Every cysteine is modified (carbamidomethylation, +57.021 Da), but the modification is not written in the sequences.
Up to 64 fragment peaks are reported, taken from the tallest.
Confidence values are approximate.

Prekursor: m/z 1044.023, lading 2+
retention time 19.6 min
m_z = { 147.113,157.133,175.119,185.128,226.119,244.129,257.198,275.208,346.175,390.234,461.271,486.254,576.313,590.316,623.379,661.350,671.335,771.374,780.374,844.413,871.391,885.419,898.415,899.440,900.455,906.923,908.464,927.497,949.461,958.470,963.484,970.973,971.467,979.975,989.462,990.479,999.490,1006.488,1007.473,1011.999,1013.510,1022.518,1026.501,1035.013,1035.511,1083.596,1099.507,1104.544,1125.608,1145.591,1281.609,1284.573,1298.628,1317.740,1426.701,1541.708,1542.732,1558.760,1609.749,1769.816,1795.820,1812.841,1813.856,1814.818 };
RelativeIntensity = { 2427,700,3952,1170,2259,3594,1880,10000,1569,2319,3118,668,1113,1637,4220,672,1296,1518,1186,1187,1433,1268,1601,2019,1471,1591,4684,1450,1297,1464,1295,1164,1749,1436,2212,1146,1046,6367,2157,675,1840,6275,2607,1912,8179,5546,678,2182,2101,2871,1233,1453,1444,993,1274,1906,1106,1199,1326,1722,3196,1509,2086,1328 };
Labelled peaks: 147.11 y1 +K, 275.21 y2 +K, 390.23 y3 +D, 461.27 y4 +A, 590.32 y5 +E, 661.35 y6 +A, 1145.59 y10, 1558.76 y14, 844.41 y15++ +E, 908.46 y16++ +K, 1298.63 b11, 1426.70 b12 +Q, 1812.84 b16, 906.92 b16++, 970.97 b17++ +K, 257.20 y2-H2O, 900.46 y8-H2O, 971.47 y9-H2O, 771.37 y14-NH3++, 1281.61 b11-NH3, 1609.75 b14-NH3, 1795.82 b16-NH3, 898.42 b16-NH3++, 244.13 a2, 1035.01 parent-H2O++, 1035.51 parent-NH3++, 157.13 internal AI-CO, 185.13 internal AI, 1813.86 b16 isotope
Call: (carb)-LDKENAIDRAEQAEADKK 50%; or (carb)-LDKENALDRAEQAEADKK 50%
Measured neutral mass: 2086.031 Da

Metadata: The sample under study is from Homo sapiens. The sample: material: lung tissue; clinical group: lung squamous cell carcinoma tumor; method: label-free LC-MS/MS, Q Exactive, basic reversed-phase fractionation; fraction: bRPLC fraction 10. Digest: trypsin. Fragmentation mode: HCD.